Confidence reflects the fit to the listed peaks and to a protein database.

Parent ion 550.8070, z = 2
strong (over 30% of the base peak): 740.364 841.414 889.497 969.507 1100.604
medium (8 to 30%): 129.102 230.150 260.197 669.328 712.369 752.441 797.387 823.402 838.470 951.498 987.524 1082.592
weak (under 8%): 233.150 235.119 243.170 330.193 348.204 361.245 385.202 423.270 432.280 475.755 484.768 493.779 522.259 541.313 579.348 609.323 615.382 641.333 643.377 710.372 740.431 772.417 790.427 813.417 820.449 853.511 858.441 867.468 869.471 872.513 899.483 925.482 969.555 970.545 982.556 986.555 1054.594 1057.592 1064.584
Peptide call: MPRHFATKL
Estimated probability: 0.99
PTMs: none
Calculated monoisotopic mass: 1099.5961 Da
Protein match: Beta-1,4-galactosyltransferase 5 (B4GALT5, O43286)
Protein positions: 251-259
Protein's organism: Homo sapiens
Observed mass: 1099.599 Da
Explained peaks:
  243.170 y(2)-NH3
  260.197 y(2)
  361.245 y(3)
  385.202 b(3)
  432.280 y(4)
  522.259 b(4)
  579.348 y(5)
  609.323 internal PRHFA
  641.333 a(5)
  669.328 b(5)
  710.372 internal PRHFAT
  712.369 a(6)
  740.364 b(6)
  813.417 a(7)
  823.402 b(7)-H2O
  841.414 b(7)
  872.513 y(7)
  951.498 b(8)-H2O
  969.507 b(8)
  969.555 y(8)
  1100.604 precursor
Probable second peptide in the scan: LPHHRVIEV/2 at m/z 550.32, with b(3) 348.204, y(5) 615.382, b(6) 740.431, y(6) 752.441, b(7) 853.511, y(7) 889.497, b(8) 982.556, y(8) 986.555

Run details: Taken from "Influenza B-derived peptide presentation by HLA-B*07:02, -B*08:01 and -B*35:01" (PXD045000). The origin of the sample is Homo sapiens. Conditions of this sample: strain: C1R.B*07:02; material: B-lymphoblastoid cells; genotype: transfected with HLA-B*07:02; treatment: uninfected; extract: HLA class I peptides immunopurified with W6/32 antibody; fraction: pool 5. The peptides were analyzed without enzymatic digestion. MS instrument: Q Exactive.